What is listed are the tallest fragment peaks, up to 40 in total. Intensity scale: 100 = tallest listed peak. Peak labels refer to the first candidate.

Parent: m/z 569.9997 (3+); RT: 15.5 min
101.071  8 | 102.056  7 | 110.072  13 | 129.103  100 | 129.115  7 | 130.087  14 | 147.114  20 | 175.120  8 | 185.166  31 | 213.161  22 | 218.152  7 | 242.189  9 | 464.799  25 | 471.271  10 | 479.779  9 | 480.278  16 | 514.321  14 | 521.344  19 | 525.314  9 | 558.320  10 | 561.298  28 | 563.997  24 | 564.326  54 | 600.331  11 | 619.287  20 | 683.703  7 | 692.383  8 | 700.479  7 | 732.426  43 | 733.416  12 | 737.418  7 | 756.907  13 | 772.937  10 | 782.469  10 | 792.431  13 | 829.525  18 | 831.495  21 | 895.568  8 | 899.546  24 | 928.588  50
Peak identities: 147.114 (y1), 218.152 (y2), 732.426 (y7), 831.495 (y8), 129.103 (y1-H2O), 130.087 (y1-NH3), 619.287 (b6-NH3), 479.779 (b9-H2O++), 480.278 (b9-NH3++), 737.418 (b14-NH3++), 772.937 (b15-NH3++), 101.071 (a1), 563.997 (p-H2O+++), 564.326 (p-NH3+++), 102.056 (E immonium), 110.072 (H immonium)
Candidate: QGEHLALKVSADKLAK, probability 90%
Mods: none
Chemical formula: C75H130N22O23
Error: +5.5 ppm
Matched intensity: 50%
From protein: CBS domain protein (DEACI_1908, A0A8S0WND8)
Residues: 167-182
Protein's organism: Acididesulfobacillus acetoxydans
Precursor neutral mass: 1706.977 Da

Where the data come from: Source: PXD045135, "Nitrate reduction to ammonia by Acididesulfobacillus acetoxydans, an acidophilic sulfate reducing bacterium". The sample was obtained from Acididesulfobacillus acetoxydans. Sample conditions: strain: DSM 29876; material: cells; medium: anoxic basal medium with glycerol and yeast extract; time: mid-exponential phase; treatment: sulfate as electron acceptor (20 mM sulfate). The digestion used trypsin. Measured on Orbitrap Exploris 480 (HCD).